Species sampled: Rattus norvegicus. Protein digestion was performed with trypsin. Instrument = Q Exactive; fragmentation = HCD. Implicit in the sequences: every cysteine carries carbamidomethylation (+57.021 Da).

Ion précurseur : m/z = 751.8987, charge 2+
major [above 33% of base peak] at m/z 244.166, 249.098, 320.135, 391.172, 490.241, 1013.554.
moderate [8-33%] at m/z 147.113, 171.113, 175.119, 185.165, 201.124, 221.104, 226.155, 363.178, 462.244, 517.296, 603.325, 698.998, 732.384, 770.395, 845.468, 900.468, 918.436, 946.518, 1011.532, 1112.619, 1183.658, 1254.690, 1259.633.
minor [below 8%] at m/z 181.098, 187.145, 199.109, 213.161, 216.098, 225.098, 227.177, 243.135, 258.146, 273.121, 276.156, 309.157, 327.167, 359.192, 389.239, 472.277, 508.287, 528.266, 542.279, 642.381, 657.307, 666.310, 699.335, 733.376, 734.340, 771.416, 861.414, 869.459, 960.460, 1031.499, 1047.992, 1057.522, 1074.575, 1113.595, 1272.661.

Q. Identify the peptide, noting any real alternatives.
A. (pyro)-QHAAVLEEGILDPK, probability 99%

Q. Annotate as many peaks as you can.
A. y1 147.113, y2 244.166, y3 359.192, y4 472.277, y6 642.381, y8 900.468, y9 1013.554, y10 1112.619, y11 1183.658, y12 1254.690, b2 249.098, b3 320.135, b4 391.172, b5 490.241, b6 603.325, b8 861.414, b9 918.436, b12 1259.633, y2-H2O 226.155, a2 221.104, a4 363.178, a5 462.244, internal-AV 171.113, internal-VL-CO 185.165, internal-VL 213.161, internal-IL 227.177, internal-LE 243.135

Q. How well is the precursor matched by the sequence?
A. We calculate m/z 751.8961, so the error is +3.5 ppm.